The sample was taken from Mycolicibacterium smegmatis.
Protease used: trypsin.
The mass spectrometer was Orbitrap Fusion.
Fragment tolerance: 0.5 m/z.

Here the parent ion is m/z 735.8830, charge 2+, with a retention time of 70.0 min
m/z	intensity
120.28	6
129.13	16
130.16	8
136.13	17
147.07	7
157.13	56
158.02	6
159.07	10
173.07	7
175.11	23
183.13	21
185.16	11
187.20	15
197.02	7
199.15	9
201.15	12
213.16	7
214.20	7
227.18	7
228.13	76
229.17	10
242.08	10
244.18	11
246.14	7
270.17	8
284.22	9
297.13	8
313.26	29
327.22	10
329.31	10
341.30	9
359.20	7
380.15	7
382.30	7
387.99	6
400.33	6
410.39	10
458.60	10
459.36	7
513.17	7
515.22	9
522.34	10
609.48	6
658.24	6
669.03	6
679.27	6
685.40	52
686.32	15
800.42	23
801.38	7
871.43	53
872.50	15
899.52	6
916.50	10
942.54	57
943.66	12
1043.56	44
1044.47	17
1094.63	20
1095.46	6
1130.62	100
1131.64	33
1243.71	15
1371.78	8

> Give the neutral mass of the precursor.
Result 1469.751 Da; calc: (m/z − 1.00728) × 2.

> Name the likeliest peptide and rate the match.
VGALSTAADYYLAR
Confidence: 99%

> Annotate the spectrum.
129.13  a2
136.13  imm(Y)
157.13  b2
175.11  y1
228.13  b3
246.14  y2
313.26  a4
341.30  b4
359.20  y3
400.33  a5
410.39  b5-H2O
522.34  y4
685.40  y5
686.32  y5 M+1
800.42  y6
801.38  y6 M+1
871.43  y7
872.50  y7 M+1
942.54  y8
943.66  y8 M+1
1043.56  y9
1044.47  y9 M+1
1094.63  b11-H2O
1095.46  b11-H2O M+1
1130.62  y10
1131.64  y10 M+1
1243.71  y11
1371.78  y13